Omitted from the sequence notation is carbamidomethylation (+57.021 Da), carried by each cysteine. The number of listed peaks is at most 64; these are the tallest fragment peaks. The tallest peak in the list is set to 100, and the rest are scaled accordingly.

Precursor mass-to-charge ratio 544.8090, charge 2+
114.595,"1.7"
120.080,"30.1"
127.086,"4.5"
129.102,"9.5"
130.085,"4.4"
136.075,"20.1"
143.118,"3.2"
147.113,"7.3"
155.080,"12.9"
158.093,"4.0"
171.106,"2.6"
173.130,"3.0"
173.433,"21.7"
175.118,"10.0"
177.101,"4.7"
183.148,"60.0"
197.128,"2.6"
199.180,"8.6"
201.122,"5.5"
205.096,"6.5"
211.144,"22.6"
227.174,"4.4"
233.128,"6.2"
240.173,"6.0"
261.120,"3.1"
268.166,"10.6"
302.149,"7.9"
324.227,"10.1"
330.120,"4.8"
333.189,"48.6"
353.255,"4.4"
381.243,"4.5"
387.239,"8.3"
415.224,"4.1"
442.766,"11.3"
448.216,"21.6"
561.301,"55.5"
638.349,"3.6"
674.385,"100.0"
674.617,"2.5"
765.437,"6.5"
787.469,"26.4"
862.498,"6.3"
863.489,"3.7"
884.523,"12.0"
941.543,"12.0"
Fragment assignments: y1 +R = 175.118; y3 +GT = 333.189; y4 +D = 448.216; y5 +L = 561.301; y6 +L = 674.385; y7 +I = 787.469; y8 +P = 884.523; y8^2+ = 442.766; y9 +G = 941.543; b2 +FG = 205.096; b3 +P = 302.149; y1-17 = 158.093; a2 = 177.101; int(GP-28) = 127.086; int(GP) = 155.080; int(PI-28) = 183.148; int(IL-28) = 199.180; int(PI) = 211.144; int(IL) = 227.174; int(GPI) = 268.166; int(PIL) = 324.227; imm. F = 120.080
Match: FGPILLDGTR, probability 99%
PTMs: none | Elemental formula: C50H81N13O14 | Precursor mass error: +0.8 ppm | Intensity explained: 77% | Bond coverage: 8 of 9 | Stretches of unproven order: G8-T9

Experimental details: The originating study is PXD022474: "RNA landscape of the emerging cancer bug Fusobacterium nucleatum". Source species: Fusobacterium nucleatum subsp. nucleatum ATCC 23726. Sample details: strain: ATCC 23726. Enzyme used for proteolysis: trypsin. Measured on Orbitrap Fusion (HCD).